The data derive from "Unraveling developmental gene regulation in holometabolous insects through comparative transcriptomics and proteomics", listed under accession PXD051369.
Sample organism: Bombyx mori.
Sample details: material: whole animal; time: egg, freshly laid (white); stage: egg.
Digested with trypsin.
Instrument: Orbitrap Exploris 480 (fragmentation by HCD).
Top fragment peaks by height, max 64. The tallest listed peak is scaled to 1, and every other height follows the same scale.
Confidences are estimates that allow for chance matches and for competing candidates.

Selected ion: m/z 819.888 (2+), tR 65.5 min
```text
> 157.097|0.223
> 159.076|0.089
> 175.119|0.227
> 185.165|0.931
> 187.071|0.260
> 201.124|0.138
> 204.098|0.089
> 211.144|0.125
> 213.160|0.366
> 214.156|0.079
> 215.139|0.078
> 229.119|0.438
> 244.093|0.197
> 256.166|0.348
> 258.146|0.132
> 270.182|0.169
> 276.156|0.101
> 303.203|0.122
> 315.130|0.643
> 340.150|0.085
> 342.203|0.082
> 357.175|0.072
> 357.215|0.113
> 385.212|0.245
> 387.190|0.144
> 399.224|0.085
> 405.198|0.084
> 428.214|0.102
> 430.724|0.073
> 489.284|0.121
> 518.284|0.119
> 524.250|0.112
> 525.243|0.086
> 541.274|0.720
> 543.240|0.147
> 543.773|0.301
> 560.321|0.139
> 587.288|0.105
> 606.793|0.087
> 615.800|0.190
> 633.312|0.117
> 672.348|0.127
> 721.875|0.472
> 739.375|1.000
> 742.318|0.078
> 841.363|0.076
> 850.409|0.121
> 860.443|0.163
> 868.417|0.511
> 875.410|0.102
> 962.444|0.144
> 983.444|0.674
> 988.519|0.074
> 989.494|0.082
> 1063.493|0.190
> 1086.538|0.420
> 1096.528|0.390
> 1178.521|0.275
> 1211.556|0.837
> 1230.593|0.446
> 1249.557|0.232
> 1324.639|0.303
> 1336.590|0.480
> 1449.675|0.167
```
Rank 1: ADQLDLDEPTPGPDR (very strong)
Molecular formula: C68H107N19O28
Matched intensity: 48%
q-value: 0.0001
Protein match: Ubiquitin carboxyl-terminal hydrolase (A0A8R2AHL9)
Position in protein: 721-735
Species: Bombyx mori
Precursor neutral mass: 1637.761 Da
Stretches of unproven order: A1-D2, P9-T10, P11-D14
Annotation: [(159.076, "a2"), (175.119, "y1"), (187.071, "b2"), (201.124, "int LD-CO"), (229.119, "int LD"), (244.093, "int DQ"), (315.130, "b3"), (342.203, "int LDL"), (357.175, "int DQL"), (428.214, "b4"), (524.250, "y5-NH3"), (541.274, "y5"), (543.240, "b5"), (739.375, "y7"), (850.409, "y8-H2O"), (868.417, "y8"), (983.444, "y9"), (1096.528, "y10"), (1178.521, "b11-NH3"), (1211.556, "y11"), (1324.639, "y12")]